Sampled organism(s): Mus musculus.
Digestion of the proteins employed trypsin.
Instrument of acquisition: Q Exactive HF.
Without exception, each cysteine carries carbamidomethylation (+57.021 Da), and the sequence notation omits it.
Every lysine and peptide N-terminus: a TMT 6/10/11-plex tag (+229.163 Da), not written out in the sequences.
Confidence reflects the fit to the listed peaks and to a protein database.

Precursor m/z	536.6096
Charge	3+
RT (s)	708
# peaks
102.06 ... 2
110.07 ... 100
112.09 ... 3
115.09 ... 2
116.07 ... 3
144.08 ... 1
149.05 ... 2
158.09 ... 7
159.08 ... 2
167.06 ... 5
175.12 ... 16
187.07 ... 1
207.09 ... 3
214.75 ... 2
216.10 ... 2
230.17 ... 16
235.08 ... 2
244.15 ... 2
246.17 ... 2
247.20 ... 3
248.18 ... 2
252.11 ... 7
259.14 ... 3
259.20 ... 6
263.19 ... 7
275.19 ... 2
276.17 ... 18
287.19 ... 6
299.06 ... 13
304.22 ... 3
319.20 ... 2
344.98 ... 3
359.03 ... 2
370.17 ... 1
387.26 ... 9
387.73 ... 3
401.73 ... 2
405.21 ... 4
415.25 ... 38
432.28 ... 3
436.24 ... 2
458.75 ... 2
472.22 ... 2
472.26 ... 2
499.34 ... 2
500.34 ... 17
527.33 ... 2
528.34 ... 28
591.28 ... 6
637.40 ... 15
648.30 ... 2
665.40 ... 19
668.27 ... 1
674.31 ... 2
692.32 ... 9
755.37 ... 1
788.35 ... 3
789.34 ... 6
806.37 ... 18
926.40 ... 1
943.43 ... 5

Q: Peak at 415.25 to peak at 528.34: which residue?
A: The two peaks differ by 113.09; this matches leucine or isoleucine (L/I), residue mass 113.08.

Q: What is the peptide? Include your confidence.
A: {"GQLHHNTGEETR": "99%"}

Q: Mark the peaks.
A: 175.12 [y1+]; 276.17 [y2+]; 405.21 [y3+]; 591.28 [y5+]; 692.32 [y6+]; 806.37 [y7+]; 943.43 [y8+]; 472.22 [y8++]; 287.19 [b1+]; 415.25 [b2+]; 528.34 [b3+]; 665.40 [b4+]; 401.73 [b5++]; 458.75 [b6++]; 158.09 [y1-NH3+]; 259.14 [y2-NH3+]; 674.31 [y6-H2O+]; 788.35 [y7-H2O+]; 789.34 [y7-NH3+]; 926.40 [y8-NH3+]; 259.20 [a1+]; 387.26 [a2+]; 500.34 [a3+]; 637.40 [a4+]; 159.08 [internal TG]; 187.07 [internal GE]; 216.10 [internal NT]; 252.11 [internal HN]; 102.06 [imm E]; 110.07 [imm H]; 112.09 [imm R-NH3]; 230.17 [tag ion]

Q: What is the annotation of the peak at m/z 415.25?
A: At m/z 415.25: b2+, corresponding to the first 2 residues (GQ), charge 1+.

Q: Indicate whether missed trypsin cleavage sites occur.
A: No missed cleavages.

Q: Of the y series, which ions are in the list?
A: y1, y2, y3, y5, y6, y7 and y8.